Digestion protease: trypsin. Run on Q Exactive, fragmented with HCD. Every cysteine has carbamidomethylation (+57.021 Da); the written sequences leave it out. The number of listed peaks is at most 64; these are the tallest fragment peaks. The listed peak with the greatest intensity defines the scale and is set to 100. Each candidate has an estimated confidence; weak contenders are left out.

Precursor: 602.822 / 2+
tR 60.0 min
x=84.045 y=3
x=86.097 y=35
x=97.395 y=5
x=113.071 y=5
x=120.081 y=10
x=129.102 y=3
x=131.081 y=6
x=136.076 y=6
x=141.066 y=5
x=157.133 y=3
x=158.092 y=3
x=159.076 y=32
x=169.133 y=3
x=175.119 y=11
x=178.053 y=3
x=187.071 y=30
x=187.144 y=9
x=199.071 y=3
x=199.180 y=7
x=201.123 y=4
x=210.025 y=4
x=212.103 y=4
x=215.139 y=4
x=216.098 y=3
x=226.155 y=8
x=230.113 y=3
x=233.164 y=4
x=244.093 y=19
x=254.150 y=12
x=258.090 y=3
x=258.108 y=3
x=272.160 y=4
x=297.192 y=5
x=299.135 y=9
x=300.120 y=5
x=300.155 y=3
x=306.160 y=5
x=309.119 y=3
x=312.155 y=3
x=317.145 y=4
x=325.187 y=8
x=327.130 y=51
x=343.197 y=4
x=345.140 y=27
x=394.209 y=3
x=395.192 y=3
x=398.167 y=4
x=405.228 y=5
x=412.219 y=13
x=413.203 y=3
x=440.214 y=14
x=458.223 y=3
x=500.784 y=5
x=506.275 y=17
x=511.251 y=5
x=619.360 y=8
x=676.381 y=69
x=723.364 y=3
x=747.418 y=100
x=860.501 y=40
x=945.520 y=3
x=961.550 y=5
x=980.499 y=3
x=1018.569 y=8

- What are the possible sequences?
  DAGTIAGLTVMR
Est. probability: 99%

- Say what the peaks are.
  [(747.42, "y7"), (676.38, "y6"), (327.13, "b4-H2O"), (860.50, "y8"), (86.10, "L/I immonium"), (159.08, "a2"), (187.07, "b2"), (345.14, "b4"), (244.09, "b3"), (506.28, "y4"), (440.21, "b5-H2O"), (254.15, "internal GTI-H2O"), (175.12, "y1"), (187.14, "internal TI-CO"), (619.36, "y5"), (1018.57, "y10"), (500.78, "y10-H2O^2"), (306.16, "y2"), (511.25, "b6-H2O"), (405.23, "y3"), (961.55, "y9"), (343.20, "internal AGTI"), (317.15, "a4"), (212.10, "internal AGT-H2O"), (201.12, "internal TV"), (215.14, "internal TI"), (272.16, "internal GTI"), (216.10, "a3"), (230.11, "internal AGT"), (158.09, "y1-NH3"), (458.22, "b5")]

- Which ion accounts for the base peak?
  Ion: y7. m/z: 747.418. Corresponds to the last 7 residues (AGLTVMR), charge 1+.

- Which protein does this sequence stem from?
  Uncharacterized protein (PLOB_00048033, A0ABN8N7H9), residues 192 to 203.

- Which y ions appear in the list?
  y1, y2, y3, y4, y5, y6, y7, y8, y9 and y10.